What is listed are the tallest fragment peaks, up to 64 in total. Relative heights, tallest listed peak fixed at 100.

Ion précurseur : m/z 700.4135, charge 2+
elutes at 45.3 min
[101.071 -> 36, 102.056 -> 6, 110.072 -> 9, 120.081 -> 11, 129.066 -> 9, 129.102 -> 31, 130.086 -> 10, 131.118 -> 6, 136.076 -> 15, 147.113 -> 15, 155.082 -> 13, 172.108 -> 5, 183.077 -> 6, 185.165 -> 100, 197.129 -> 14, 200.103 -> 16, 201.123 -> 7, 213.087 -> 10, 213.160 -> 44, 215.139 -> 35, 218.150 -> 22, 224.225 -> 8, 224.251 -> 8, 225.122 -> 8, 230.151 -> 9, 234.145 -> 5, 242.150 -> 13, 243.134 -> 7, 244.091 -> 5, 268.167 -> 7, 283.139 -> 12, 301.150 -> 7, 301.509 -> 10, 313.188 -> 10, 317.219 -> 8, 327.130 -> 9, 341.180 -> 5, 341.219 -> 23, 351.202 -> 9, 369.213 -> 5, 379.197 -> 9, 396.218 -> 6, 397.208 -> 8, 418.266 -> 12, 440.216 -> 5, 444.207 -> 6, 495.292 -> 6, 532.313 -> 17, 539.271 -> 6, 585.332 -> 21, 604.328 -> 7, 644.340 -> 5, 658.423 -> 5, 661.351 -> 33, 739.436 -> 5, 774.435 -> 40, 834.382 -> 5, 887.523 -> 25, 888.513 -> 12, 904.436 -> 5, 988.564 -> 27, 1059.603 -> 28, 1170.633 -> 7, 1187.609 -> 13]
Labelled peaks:
ion	m/z
Imm-Q	101.071
Imm-E	102.056
y1-H2O	129.102
y1-NH3	130.086
y1	147.113
internal QA-CO	172.108
a2	185.165
internal TL-H2O	197.129
internal QA	200.103
y2-NH3	201.123
b2	213.160
internal TL	215.139
y2	218.150
internal IE-H2O	225.122
internal LQ	242.150
internal IE	243.134
internal EN	244.091
internal QAT-H2O	283.139
internal QAT	301.150
internal LQA	313.188
y3	317.219
b3	341.219
y4	418.266
internal ENTV	444.207
b5-H2O	495.292
y5	532.313
y11-H2O²⁺	585.332
y6	661.351
y7	774.435
y8	887.523
y9	988.564
y10	1059.603
y11-NH3	1170.633
Possible sequences:
1. VLQATLIENTVAK: 0.99
Modifications: none | Formula: C62H110N16O20 | Calculated mass: 1398.8082 Da | Precursor mass error: +3.0 ppm | Backbone bonds with an ion: 11 of 12 | Source protein: Site-2 protease family protein (OGH68_26915, A0ABY6ICJ6) | Residues: 234-246 | Species: Streptomyces peucetius | Measured neutral mass: 1398.812 Da

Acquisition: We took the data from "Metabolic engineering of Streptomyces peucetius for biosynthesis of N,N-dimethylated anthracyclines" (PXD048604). The sample analysed here came from Streptomyces peucetius subsp. caesius. The proteins underwent trypsin digestion. Which instrument and fragmentation? Q Exactive HF and HCD.